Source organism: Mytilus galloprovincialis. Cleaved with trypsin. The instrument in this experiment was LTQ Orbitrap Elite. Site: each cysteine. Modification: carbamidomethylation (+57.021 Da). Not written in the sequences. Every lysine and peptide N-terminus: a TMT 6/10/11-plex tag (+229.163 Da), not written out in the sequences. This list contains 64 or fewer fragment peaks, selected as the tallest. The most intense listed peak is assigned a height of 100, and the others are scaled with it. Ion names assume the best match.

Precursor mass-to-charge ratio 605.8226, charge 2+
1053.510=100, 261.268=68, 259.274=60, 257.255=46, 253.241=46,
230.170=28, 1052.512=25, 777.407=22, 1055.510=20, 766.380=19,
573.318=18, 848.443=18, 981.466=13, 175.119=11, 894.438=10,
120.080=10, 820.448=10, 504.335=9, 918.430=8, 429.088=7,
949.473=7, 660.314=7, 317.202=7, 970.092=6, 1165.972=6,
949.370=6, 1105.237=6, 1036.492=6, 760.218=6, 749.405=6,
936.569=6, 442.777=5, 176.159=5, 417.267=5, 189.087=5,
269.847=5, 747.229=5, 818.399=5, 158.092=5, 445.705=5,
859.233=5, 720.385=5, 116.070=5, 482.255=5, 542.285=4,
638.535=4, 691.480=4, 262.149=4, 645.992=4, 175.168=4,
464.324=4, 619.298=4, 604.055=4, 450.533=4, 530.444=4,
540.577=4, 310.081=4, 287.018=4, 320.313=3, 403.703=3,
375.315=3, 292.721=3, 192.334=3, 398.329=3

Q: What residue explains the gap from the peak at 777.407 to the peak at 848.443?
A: A residue mass of 71.037, that of alanine (A), matches the observed gap of 71.036.

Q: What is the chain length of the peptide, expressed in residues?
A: The peptide has 10 residues.

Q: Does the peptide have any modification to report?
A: No, none.

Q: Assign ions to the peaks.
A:
y(1)	175.119
y(2)	262.149
y(8)	766.380
y(9)	894.438
b(1)	317.202
b(4)	573.318
b(5)	720.385
b(6)	777.407
b(7)	848.443
y(1)-NH3	158.092
a(2)	417.267
a(7)	820.448
imm(F)	120.080
whole tag	230.170

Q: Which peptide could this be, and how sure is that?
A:
1. SQAGFGATSR (99%)

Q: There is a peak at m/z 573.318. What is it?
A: That peak, m/z 573.318, is b(4): the first 4 residues (SQAG), charge 1+.

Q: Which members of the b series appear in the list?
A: b1, b4, b5, b6 and b7.

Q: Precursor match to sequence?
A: The expected m/z is 605.8225, making the error +0.1 ppm.

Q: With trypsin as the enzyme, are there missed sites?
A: Count: 0.